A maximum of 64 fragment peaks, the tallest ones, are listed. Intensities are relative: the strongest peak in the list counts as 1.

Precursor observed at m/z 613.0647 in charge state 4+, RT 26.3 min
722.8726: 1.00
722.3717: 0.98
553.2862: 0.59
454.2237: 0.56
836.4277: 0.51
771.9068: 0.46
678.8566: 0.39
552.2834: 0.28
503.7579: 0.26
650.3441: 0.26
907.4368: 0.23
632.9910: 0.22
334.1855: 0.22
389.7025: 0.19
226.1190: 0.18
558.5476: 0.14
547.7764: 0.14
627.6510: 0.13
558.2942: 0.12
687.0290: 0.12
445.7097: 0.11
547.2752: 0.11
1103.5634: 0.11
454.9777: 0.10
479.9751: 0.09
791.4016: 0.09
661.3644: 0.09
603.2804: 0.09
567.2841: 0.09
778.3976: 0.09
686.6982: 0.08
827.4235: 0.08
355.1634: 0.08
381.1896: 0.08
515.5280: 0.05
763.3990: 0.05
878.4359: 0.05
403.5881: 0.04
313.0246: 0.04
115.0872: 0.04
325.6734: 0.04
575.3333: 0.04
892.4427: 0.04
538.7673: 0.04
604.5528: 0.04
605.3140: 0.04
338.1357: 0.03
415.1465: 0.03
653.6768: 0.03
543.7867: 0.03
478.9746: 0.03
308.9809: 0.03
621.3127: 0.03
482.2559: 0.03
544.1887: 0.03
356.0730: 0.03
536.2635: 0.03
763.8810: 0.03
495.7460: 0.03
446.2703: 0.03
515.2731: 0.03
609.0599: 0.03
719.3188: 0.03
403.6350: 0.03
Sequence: RPQGNPQEVSGPVPHGSAHLQEK
Probability: 90%
Other candidates: none close
Molecular formula: C104H165N35O34 | Calculated mass: 2448.2258 Da | Share of listed intensity explained: 78% | From protein: PiggyBac transposable element-derived protein 1 (PGBD1, Q96JS3) | Location: 175-197 | Taxon: Homo sapiens
Interpreted peaks:
b14++ 13C	722.8726
b14++	722.3717
b5+	553.2862
b8++	454.2237
y16++	836.4277
y15++	771.9068
y13++	678.8566
y10++	552.2834
b9++	503.7579
b6+	650.3441
b8+	907.4368
y18+++	632.9910
VPH internal	334.1855
b7++	389.7025
PQ internal	226.1190
b10++ 13C	547.7764
b8-NH3++	445.7097
b10++	547.2752
y10+	1103.5634
b7+	778.3976
y16-H2O++	827.4235
PQE internal	355.1634
b7-NH3++	381.1896
y15-NH3++	763.3990
b6++	325.6734
b5-NH3+	536.2635

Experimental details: Source organism: Homo sapiens. Ion dissociation was performed by HCD.